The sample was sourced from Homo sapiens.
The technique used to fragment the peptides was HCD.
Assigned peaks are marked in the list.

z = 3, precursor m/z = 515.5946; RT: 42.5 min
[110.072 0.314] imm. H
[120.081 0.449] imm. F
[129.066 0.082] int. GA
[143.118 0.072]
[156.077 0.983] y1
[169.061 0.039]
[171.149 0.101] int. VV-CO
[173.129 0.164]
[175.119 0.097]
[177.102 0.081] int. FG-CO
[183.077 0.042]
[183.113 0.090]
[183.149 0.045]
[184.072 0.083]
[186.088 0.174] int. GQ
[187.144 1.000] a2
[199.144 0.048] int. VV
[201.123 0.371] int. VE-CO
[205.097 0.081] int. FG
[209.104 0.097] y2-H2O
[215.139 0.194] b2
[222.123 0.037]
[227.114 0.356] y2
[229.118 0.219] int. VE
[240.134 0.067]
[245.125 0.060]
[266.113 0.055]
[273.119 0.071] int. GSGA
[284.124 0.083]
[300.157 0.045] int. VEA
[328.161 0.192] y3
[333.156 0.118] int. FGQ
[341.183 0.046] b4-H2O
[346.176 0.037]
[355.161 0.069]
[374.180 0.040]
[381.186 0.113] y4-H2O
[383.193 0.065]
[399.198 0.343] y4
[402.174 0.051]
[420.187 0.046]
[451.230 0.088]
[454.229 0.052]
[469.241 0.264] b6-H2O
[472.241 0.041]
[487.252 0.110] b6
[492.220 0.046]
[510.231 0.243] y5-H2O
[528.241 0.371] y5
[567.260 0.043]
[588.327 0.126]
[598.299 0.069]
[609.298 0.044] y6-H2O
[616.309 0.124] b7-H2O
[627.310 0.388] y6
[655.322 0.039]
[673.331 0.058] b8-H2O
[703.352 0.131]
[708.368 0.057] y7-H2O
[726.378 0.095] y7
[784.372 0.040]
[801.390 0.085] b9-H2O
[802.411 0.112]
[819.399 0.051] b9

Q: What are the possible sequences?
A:
  TLGSGAFGQVVEATAH (very strong, 99%)

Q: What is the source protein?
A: Platelet-derived growth factor receptor beta (PDGFRB, P09619), residues 605 to 620.

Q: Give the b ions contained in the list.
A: b2, b6 and b9.

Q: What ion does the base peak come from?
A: The annotation at m/z 187.144 is a2, which stands for the first 2 residues (TL), charge 1+, minus CO.